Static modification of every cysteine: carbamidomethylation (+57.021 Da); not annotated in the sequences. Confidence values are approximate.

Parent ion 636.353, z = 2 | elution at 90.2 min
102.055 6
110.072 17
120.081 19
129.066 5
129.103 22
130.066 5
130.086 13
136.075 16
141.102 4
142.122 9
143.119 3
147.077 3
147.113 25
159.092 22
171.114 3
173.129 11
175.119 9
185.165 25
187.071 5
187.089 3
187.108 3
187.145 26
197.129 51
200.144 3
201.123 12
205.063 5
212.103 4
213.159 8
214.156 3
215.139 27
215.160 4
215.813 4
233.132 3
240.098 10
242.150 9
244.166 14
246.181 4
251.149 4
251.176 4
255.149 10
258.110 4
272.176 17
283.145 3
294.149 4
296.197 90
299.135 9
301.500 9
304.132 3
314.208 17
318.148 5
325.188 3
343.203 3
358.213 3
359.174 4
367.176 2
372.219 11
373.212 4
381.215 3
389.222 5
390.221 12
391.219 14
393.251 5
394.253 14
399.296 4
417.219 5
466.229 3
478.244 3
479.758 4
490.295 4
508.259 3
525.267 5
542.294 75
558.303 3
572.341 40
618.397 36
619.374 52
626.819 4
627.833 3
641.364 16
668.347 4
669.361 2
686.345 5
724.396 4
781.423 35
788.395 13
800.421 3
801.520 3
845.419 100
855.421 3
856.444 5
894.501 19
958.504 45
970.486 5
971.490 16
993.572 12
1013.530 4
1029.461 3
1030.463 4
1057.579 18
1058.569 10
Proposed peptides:
* ITVIGM[Oxidation]VPSNPK (firm)
Mods: oxidation on M6; Explained intensity: 58%; Cleavages seen: 9 of 11; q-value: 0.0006; Measured neutral mass: 1270.691 Da; Order not shown by the fragments: I1-T2, P8-S9
Interpreted peaks: y8 at 845.419, b3-H2O at 296.197, y5 at 542.294, b2-H2O at 197.129, y9 at 958.504, y8-CH4SO at 781.423, b2 at 215.139, a2 at 187.145, int VI-CO at 185.165, y1 at 147.113, y1-H2O at 129.103, y9-CH4SO at 894.501, y10 at 1057.579, b3 at 314.208, y6 at 641.364, y2 at 244.166, y1-NH3 at 130.086, y7 at 788.395, y10-CH4SO at 993.572, int TV at 201.123, int TV-CO at 173.129, int PSN at 299.135, int VI at 213.159, int IGM[Oxidation] at 318.148, int VIGM[Oxidation] at 417.219, y5-NH3 at 525.267, int GM[Oxidation] at 205.063, y9 2+ at 479.758, int NP at 212.103, y7-CH4SO at 724.396, y3 at 358.213, int IG at 171.114, int GM[Oxidation]V at 304.132, int IG-CO at 143.119

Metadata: Automated in-StageTip (PreOmics iST) lysis, reduction and alkylation at 95 °C, trypsin/LysC digestion; eukaryotic peptides fractionated into 8 high-pH reversed-phase fractions; nanoLC on uPAC micropillar columns, label-free DDA on Q Exactive HF-X. Sample conditions: organism: Gallus gallus; fraction: high-pH fraction 7. Proteins were digested with trypsin. Fragmentation | HCD.